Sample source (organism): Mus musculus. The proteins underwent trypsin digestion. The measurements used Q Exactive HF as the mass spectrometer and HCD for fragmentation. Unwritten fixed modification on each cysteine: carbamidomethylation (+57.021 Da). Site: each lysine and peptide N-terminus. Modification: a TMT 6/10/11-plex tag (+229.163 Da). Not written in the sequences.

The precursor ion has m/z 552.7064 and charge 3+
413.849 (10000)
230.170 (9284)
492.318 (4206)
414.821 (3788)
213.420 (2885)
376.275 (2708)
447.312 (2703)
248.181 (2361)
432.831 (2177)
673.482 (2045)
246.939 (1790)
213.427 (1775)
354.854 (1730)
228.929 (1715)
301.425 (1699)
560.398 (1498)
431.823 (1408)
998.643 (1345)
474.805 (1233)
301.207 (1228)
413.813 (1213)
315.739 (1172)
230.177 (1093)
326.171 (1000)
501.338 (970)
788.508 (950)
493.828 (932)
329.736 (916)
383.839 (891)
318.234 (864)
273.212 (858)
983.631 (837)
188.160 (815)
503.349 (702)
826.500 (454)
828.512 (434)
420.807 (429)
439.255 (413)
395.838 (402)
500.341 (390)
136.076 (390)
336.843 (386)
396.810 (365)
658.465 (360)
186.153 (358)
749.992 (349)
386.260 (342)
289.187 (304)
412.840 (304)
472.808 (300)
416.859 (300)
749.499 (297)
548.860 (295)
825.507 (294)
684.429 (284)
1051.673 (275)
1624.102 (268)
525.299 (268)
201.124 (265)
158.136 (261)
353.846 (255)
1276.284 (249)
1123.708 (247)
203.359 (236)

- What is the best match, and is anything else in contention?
  AKPIDLLAK [near certain, 99%]

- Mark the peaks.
  tag ion 230.17 | a1 273.21 | b1 301.21 | int(PID) 326.17 | b2++ 329.74 | y1 376.28 | int(PIDL) 439.26 | y2 447.31 | b5++ 492.32 | b6++ 548.86 | y3 560.40 | b2 658.47 | y4 673.48 | y5 788.51 | b5 983.63 | y7 998.64

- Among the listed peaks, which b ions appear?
  b1, b2, b5 and b6.

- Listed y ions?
  y1, y2, y3, y4, y5 and y7.